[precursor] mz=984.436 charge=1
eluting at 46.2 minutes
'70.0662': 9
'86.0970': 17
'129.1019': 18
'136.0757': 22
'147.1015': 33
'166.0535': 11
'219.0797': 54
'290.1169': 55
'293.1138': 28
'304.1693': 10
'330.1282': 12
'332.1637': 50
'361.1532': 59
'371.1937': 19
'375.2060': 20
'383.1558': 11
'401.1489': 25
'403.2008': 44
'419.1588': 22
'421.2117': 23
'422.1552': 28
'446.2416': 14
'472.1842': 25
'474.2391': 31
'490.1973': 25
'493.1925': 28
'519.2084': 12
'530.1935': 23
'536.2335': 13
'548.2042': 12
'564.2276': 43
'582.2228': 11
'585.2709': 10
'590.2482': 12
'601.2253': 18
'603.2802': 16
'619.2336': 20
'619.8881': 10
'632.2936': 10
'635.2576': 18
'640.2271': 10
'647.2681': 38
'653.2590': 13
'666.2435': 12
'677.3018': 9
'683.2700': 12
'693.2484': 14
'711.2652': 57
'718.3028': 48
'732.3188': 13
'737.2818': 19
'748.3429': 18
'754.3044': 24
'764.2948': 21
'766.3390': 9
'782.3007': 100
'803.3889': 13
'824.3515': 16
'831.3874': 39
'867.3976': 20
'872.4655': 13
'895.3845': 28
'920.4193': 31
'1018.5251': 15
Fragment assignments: 421.2117 -> y4 | 293.1138 -> b2 +YE | 422.1552 -> b3 +E | 493.1925 -> b4 +A | 564.2276 -> b5 +A | 711.2652 -> b6 +M[+15.9949] | 782.3007 -> b7 +A | 895.3845 -> b8 +I | 403.2008 -> y4-H2O | 647.2681 -> b6-CH4SO | 693.2484 -> b6-H2O | 718.3028 -> b7-CH4SO | 764.2948 -> b7-H2O | 831.3874 -> b8-CH4SO | 536.2335 -> a5 | 683.2700 -> a6 | 754.3044 -> a7 | 290.1169 -> internal AAM[+15.9949] | 330.1282 -> internal EEA | 332.1637 -> internal M[+15.9949]AI | 361.1532 -> internal AAM[+15.9949]A | 419.1588 -> internal EAAM[+15.9949] | 86.0970 -> imm. L/I | 136.0757 -> imm. Y
Top candidate: YEEAAM[+15.9949]AIA [high]
Chemical formula: C42H65N9O16S | Theoretical neutral mass: 983.4270 Da | Matched intensity: 54% | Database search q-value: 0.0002 | Protein: ELAV-like protein 1 (ELAVL1, Q15717) | Residues: 295-303 | Taxon: Homo sapiens | Measured neutral mass: 983.429 Da

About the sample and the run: Sample source (organism): Homo sapiens. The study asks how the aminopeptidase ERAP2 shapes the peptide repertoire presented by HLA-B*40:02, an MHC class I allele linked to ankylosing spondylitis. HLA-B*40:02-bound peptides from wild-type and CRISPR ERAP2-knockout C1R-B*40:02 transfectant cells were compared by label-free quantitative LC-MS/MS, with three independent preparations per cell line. The sample: strain: HMy2.C1R transfected with HLA-B*40:02; material: B lymphoblastoid cells; extract: HLA class I-bound peptides (W6/32 immunoaffinity, acid elution). The samples were not digested with a protease. Acquired on Q Exactive with HCD.